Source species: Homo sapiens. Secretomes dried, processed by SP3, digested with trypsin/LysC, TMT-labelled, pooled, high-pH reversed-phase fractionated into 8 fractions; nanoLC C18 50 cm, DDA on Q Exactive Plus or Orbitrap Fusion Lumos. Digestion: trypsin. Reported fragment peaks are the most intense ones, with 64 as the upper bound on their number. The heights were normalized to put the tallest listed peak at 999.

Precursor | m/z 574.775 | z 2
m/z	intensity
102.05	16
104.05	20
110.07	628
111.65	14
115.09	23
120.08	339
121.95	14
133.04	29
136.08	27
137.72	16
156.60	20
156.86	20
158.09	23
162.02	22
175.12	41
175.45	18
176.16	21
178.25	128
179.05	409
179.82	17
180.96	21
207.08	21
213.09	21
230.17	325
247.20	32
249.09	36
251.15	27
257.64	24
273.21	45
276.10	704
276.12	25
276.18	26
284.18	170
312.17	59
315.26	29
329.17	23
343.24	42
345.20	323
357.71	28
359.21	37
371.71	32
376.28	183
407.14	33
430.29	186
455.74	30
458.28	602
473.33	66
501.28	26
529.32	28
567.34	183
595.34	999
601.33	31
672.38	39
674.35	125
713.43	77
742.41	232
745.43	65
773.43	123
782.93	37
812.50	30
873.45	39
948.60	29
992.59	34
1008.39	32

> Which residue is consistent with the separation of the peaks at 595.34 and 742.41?
They sit 147.07 apart, and that matches phenylalanine (F) (residue mass 147.07).

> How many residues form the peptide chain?
A total of 7 residues.

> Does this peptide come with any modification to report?
Yes, the peptide is modified: a TMT 6/10/11-plex tag on the N-terminus and carbamidomethylation on C7.

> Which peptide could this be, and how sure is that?
(tmt)-DIHFMPC(cam)
Posterior probability: 95%

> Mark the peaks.
imm M 104.05 | imm H 110.07 | imm F 120.08 | imm C(cam) 133.04 | y1 179.05 | tag ion 230.17 | internal-IH 251.15 | y2 276.10 | b1 345.20 | b4 2+ 371.71 | y3 407.14 | a2 430.29 | b2 458.28 | a3 567.34 | b3 595.34 | b4 742.41 | b5 873.45

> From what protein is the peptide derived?
Eukaryotic peptide chain release factor GTP-binding subunit ERF3B (GSPT2, Q8IYD1), residues 384 to 390; it is shared, with other genes numbering 1.